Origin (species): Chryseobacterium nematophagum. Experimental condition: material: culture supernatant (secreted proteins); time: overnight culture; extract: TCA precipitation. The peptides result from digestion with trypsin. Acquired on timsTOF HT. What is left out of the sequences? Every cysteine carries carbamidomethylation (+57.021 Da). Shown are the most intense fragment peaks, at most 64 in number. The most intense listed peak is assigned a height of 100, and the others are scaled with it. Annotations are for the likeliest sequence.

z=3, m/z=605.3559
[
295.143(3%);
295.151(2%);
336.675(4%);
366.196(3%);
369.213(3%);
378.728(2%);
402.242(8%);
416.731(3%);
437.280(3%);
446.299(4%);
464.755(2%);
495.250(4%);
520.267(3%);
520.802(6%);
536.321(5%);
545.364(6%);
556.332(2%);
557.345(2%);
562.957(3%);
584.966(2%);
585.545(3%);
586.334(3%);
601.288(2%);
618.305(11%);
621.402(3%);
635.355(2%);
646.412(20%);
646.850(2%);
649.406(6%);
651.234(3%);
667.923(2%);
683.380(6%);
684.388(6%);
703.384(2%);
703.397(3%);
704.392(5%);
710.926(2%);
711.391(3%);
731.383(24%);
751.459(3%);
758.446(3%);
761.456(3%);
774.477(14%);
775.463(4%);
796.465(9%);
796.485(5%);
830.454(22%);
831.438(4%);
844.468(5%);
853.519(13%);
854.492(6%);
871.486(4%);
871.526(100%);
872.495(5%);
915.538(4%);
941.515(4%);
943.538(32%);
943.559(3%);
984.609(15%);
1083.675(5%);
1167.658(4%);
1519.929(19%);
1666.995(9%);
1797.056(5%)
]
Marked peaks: 295.143: b2 | 366.196: b6 2+ | 378.728: y7-H2O 2+ | 446.299: y4 | 520.802: b9 2+ | 545.364: y5 | 556.332: y15 3+ | 618.305: b5 | 635.355: b11 2+ | 646.412: y6 | 710.926: y13 2+ | 731.383: b6 | 751.459: y14-H2O 2+ | 774.477: y7 | 830.454: b7 | 853.519: y8-H2O | 854.492: y8-NH3 | 871.526: y8 | 915.538: a8 | 943.538: b8 | 984.609: y9 | 1083.675: y10 | 1519.929: y14 | 1666.995: y15
Ranking:
1. FFVSHLVLPQTVSVLK 99%
Mods: none; Formula: C88H140N20O21; Precursor mass error: -2.4 ppm; Cleavages seen: 11 of 15; From protein: glycine dehydrogenase (aminomethyl-transferring) (gcvP, A0A3M7TGG4); Taxon: Chryseobacterium nematophagum; Observed mass: 1813.046 Da; Order not shown by the fragments: S4-H5, S13-K16